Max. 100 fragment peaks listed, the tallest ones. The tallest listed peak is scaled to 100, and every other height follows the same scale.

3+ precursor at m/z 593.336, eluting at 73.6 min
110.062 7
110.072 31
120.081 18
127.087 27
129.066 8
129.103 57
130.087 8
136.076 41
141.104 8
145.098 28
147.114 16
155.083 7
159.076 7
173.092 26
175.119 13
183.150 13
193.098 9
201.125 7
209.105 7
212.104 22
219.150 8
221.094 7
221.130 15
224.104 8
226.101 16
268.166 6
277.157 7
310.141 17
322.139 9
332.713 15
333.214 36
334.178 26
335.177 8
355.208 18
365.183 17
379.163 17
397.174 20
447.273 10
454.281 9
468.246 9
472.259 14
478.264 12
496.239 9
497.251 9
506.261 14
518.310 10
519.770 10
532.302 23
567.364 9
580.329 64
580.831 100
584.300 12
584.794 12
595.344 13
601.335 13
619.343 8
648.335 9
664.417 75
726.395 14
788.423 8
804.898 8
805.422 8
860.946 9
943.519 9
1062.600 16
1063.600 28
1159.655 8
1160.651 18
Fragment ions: y1 +K 147.114, y3 +HA 355.208, y4 +V 454.281, y5 +L 567.364, y6 +P 664.417, y6++ 332.713, y10 1062.600, y11 +P 1159.655, y11++ 580.329, b2 +AT 173.092, b5 +GYL 506.261, b6 +L 619.343, y1-H2O 129.103, y1-NH3 130.087, y2-NH3 201.125, b2-H2O 155.083, b3-H2O 212.104, b6-H2O 601.335, a2 145.098, PPD internal 310.141, TGY internal 322.139, GYL internal 334.178, PPDS internal 397.174, PLVH internal 447.273, PPDSV internal 496.239, PLVHA internal 518.310, Imm-H 110.072, Imm-Y 136.076
ID: ATGYLLPPDSVPLVHAK [99%]
Mods: none; From protein: Nebulin isoform X1 (NEB, A0ABM5F1Q5); Location: 4705-4721; Protein's organism: Pogona vitticeps; Residues whose order the peaks leave open: A1-T2, G3-L5, P8-V11, H15-A16

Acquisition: The study's record names Anolis carolinensis and Pogona vitticeps. Sample conditions: material: back skin. For digestion, trypsin was used. The fragmentation method was HCD, and the measurements were made on Orbitrap Exploris 480.